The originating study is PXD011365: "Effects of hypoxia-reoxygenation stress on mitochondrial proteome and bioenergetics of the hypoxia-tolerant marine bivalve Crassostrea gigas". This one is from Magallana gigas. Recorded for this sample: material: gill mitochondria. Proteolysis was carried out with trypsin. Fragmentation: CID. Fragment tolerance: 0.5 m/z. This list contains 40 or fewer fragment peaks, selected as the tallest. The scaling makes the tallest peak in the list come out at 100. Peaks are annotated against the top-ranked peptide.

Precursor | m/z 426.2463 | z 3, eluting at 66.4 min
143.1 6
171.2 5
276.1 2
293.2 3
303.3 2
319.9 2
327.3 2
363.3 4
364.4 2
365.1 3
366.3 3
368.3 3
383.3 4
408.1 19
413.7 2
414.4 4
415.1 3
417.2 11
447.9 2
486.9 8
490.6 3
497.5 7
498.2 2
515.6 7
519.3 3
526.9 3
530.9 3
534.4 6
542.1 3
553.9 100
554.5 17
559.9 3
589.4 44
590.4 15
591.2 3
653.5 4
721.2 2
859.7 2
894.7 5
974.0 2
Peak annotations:
| m/z | ion |
|---|---|
| 553.9 | y9++ |
| 589.4 | y10++ |
| 497.5 | y8++ |
| 894.7 | y7 |
| 171.2 | b2 |
| 383.3 | b4 |
| 519.3 | y4 |
| 303.3 | y2 |
| 498.2 | b5 |
| 447.9 | y7++ |
| 859.7 | b8 |
Rank 1: VALVDFLTDRK (confidence 99%)
Mods: none
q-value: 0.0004
Measured neutral mass: 1275.717 Da
Stretches of unproven order: F6-L7, R10-K11